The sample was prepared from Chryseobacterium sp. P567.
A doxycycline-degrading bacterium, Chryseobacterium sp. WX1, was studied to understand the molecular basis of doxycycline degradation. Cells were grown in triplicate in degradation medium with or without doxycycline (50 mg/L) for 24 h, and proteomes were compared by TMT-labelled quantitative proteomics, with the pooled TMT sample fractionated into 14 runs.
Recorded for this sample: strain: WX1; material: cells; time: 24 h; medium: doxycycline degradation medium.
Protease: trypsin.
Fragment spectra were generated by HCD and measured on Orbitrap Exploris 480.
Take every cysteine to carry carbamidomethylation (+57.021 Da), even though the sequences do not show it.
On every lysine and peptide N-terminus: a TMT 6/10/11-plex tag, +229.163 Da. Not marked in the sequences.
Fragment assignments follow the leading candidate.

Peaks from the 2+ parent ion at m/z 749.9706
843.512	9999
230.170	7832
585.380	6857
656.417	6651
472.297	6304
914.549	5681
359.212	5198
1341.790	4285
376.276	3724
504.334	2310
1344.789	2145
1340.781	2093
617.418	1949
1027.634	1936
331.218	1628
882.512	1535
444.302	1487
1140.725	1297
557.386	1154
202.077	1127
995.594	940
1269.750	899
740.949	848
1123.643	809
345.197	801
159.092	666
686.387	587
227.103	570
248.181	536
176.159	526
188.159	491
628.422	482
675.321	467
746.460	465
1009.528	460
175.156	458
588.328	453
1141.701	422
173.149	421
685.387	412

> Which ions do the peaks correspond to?
- y1, 376.28
- y2, 504.33
- y3, 617.42
- y4, 746.46
- y5, 843.51
- y6, 914.55
- y7, 1027.63
- y8, 1140.73
- b1, 359.21
- b2, 472.30
- b3, 585.38
- b4, 656.42
- b6, 882.51
- b7, 995.59
- a1, 331.22
- a2, 444.30
- a3, 557.39
- a4, 628.42
- internal PE, 227.10
- cleaved tag, 230.17

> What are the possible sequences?
ELIAPEIQK (90%)

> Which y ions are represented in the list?
y1, y2, y3, y4, y5, y6, y7 and y8.